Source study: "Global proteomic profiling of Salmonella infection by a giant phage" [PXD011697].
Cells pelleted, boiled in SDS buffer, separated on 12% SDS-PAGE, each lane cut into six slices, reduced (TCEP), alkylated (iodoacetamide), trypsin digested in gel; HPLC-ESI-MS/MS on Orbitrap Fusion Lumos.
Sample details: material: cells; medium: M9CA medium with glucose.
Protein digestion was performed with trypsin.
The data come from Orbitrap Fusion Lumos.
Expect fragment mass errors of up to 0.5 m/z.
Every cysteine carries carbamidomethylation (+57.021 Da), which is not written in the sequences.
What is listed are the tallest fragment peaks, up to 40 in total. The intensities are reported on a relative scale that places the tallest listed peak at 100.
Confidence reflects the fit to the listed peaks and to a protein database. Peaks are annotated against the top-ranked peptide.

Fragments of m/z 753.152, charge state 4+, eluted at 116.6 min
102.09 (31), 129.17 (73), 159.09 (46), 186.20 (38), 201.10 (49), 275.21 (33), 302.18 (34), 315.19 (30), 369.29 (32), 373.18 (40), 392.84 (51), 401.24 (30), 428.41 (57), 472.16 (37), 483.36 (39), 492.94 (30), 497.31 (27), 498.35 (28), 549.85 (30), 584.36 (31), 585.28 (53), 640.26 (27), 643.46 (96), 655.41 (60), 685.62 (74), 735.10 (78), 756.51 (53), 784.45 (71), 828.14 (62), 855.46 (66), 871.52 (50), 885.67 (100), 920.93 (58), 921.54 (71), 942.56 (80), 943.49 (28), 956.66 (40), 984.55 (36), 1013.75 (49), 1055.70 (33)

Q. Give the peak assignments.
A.
* 275.21 = y2 +KK
* 643.46 = y6
* 756.51 = y7 +L
* 871.52 = y8 +D
* 942.56 = y9 +A
* 1055.70 = y10 +L
* 685.62 = y13(2+) +LNS
* 735.10 = y14(2+) +V
* 828.14 = y15(2+) +W
* 885.67 = y16(2+) +D
* 920.93 = y17(2+) +A
* 956.66 = y18(2+) +A
* 1013.75 = y19(2+) +N
* 483.36 = b5
* 584.36 = b6 +T
* 655.41 = b7 +A
* 784.45 = b8 +E
* 392.84 = b8(2+)
* 855.46 = b9 +A
* 428.41 = b9(2+)
* 984.55 = b10 +E
* 492.94 = b10(2+)
* 549.85 = b11(2+) +N
* 585.28 = b12(2+) +A
* 943.49 = y9 13C

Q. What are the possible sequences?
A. TGKPVTAEAENAADWVLNSLADLPSAIKK
Match probability: 99%

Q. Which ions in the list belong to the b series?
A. b5, b6, b7, b8, b9, b10, b11 and b12.

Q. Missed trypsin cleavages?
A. The number of missed sites is 1: after K28.

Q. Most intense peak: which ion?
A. That's y16(2+) at m/z 885.67, in other words the last 16 residues (DWVLNSLADLPSAIKK), charge 2+.